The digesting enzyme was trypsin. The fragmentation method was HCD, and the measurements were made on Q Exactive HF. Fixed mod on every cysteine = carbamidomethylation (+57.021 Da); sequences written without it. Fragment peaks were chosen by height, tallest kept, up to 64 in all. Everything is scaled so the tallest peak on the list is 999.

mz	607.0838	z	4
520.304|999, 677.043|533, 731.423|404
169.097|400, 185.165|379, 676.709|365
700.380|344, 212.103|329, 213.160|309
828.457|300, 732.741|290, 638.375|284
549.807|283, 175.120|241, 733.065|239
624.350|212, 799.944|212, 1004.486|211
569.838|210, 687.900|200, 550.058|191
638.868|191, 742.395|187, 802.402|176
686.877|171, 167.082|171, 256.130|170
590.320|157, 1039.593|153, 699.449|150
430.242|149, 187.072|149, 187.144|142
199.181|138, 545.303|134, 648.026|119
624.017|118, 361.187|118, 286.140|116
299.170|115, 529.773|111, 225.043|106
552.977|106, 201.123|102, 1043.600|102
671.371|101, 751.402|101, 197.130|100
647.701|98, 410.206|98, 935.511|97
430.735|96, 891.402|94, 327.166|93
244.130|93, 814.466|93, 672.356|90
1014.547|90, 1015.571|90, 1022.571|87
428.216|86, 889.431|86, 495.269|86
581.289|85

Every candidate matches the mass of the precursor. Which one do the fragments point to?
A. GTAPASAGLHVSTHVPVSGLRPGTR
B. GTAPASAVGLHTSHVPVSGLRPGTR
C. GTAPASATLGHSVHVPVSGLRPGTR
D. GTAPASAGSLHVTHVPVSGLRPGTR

Best fit: C
Per candidate, the matched b and y ions number 16 for A, 16 for B, 20 for C and 16 for D.

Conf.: high, 99%
Assigned peaks: internal AP 169.097, y1 175.120, internal VP 197.130, b3-18 212.103, internal VSG 244.130, internal PAS 256.130, a4 299.170, b4 327.166, internal PASAT 428.216, y4 430.242, b16^3 495.269, y10^2 520.304, y22^4 549.807, y22^4 iso1 550.058, y11^2 569.838, y18^3 624.017, y18^3 iso1 624.350, y12^2 638.375, y19^3 647.701, y20^3 676.709, y20^3 iso1 677.043, y13^2 687.900, y21^3 700.380, y14^2 731.423, y22^3 732.741, b16^2 742.395, y15^2 799.944, y16^2 828.457, y18^2 935.511, y20^2 1014.547, y10-17 1022.571, y10 1039.593